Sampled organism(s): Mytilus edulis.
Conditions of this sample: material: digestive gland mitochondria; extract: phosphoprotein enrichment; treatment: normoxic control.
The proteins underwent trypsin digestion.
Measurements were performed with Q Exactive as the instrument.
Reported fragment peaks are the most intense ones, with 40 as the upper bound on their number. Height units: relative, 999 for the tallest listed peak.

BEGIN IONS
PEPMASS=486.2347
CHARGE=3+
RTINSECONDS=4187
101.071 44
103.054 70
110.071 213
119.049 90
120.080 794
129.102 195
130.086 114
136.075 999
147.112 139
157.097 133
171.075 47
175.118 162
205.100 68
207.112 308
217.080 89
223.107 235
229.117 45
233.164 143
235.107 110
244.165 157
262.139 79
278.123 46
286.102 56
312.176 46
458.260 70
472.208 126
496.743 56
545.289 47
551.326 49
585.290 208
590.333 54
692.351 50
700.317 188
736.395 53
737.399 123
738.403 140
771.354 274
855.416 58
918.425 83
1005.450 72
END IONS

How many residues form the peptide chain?
12 residues long.

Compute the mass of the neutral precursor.
Neutral mass = 3 × (m/z − 1.00728) = 1455.682 Da.

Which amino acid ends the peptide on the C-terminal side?
K, lysine.

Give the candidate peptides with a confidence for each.
FIGM(+15.99)HYFSPVDK (99%)

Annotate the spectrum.
H immonium 110.07
F immonium 120.08
y1-H2O 129.10
y1-NH3 130.09
Y immonium 136.08
y1 147.11
internal-FS-CO 207.11
a2 233.16
internal-FS 235.11
y2 262.14
y4 458.26
y8^2 496.74
y5 545.29
y6 692.35
y7 855.42

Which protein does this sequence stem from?
enoyl-CoA hydratase (MEDL_21747, A0A8S3RDS9), residues 495 to 506.

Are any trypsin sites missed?
No missed sites.

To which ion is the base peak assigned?
The ion observed at m/z 136.075 is Y immonium. It represents the immonium ion of tyrosine.

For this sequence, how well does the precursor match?
Theory gives m/z 486.2358; the error is then -2.3 ppm.